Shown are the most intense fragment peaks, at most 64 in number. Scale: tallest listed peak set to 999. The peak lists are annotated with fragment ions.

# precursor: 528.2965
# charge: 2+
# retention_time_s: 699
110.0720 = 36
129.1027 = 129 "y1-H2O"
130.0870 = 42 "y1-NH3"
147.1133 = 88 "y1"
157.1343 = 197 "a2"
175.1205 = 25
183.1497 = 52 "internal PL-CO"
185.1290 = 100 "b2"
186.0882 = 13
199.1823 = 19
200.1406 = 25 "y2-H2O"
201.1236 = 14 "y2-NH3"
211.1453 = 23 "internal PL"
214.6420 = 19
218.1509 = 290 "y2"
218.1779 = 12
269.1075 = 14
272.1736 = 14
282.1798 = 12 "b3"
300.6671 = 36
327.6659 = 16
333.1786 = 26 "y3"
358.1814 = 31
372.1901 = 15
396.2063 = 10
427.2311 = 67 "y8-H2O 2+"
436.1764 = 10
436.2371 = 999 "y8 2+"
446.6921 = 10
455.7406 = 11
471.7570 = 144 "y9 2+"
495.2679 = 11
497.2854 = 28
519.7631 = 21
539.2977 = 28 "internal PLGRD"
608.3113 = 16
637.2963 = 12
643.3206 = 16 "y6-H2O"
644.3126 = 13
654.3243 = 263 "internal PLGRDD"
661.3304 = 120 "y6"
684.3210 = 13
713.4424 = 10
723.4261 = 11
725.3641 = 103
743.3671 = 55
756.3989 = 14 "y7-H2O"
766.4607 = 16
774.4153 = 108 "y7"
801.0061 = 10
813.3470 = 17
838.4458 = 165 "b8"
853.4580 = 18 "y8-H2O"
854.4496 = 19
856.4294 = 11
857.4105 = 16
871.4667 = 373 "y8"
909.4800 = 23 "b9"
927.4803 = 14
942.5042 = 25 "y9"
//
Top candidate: LAPLGRDDAK (confidence 99%)
Modifications: none | Monoisotopic mass: 1054.5771 Da | Error: +1.3 ppm | Explained intensity: 83% | Cleavages seen: 7 of 9 | From protein: Acyl-CoA synthetase (C3Y92_09500, A0A4P6HLJ4) | Residues: 623-632

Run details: The sample: material: cells; genotype: wild type; treatment: electron donor: methanol; dose: 20 mM; medium: sulfate basal medium with cobalt and vitamin B12; time: mid-exponential phase. The proteins were cleaved with trypsin. Data were collected with HCD fragmentation on Orbitrap Exploris 480.